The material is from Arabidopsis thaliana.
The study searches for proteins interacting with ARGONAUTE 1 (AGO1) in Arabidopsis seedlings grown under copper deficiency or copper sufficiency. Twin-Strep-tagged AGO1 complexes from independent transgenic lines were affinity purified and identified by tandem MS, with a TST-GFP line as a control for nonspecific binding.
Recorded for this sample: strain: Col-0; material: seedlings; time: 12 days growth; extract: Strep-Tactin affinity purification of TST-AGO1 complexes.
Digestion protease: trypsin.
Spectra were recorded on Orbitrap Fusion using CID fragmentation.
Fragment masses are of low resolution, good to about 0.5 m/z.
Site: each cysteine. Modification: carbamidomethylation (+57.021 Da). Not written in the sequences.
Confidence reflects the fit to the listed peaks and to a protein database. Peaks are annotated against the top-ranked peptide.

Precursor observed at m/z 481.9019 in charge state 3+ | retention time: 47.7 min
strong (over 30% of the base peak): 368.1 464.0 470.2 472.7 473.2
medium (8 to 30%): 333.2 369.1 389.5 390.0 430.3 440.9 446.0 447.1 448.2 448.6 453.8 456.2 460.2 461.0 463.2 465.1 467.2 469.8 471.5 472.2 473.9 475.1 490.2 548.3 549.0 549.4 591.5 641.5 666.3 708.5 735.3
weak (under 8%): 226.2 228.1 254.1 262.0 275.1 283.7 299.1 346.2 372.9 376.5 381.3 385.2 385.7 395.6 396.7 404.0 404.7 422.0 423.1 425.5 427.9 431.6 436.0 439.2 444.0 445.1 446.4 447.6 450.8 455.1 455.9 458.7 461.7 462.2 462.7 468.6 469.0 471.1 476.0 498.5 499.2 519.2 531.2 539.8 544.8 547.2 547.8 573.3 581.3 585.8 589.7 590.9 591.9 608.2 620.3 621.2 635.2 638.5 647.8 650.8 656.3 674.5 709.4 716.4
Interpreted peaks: [(333.2, "y3"), (620.3, "y6"), (390.0, "y8++"), (463.2, "y9++"), (548.3, "y11++"), (519.2, "b6"), (666.3, "b7"), (430.3, "b5-H2O"), (448.2, "b5 or b10++")]
First choice: GSGFVAFSAASEASR (confidence 99%)
Mods: none
Calculated monoisotopic mass: 1442.6790 Da
Matched intensity: 12%
Bond coverage: 5 of 14
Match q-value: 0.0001
Neutral mass: 1442.684 Da